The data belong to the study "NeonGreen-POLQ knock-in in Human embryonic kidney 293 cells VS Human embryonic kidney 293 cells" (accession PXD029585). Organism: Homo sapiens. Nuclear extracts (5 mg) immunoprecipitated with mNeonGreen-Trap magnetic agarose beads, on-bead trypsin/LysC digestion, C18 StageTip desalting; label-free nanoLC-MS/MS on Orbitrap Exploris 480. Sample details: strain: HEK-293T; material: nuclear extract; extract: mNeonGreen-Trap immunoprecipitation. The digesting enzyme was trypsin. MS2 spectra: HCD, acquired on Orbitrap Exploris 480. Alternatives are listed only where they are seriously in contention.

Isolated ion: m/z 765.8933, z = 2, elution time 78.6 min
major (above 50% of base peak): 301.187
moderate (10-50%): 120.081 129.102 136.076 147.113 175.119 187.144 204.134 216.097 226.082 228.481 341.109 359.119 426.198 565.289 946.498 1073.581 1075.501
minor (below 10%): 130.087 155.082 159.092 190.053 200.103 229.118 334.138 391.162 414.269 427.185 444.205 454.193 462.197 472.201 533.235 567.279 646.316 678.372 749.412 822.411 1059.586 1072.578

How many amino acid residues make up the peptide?
The peptide has 14 residues.

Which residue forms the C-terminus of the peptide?
It is lysine (K).

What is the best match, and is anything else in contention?
* ENDLLAQFDAIPGK	very strong

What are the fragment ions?
120.081: imm. F, 129.102: y1-H2O, 130.087: y1-NH3, 147.113: y1, 155.082: PG internal, 200.103: AQ internal, 204.134: y2, 216.097: a2, 226.082: b2-H2O, 229.118: DL internal, 301.187: y3, 334.138: FDA internal, 341.109: b3-H2O, 359.119: b3, 391.162: QFD internal, 414.269: y4, 454.193: b4-H2O, 462.197: AQFD internal, 472.201: b4, 567.279: b5-H2O, 946.498: y9, 1059.586: y10

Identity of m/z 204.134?
The peak at m/z 204.134 comes from y2, that is, the last 2 residues (GK), charge 1+.

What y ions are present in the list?
y1, y2, y3, y4, y9 and y10.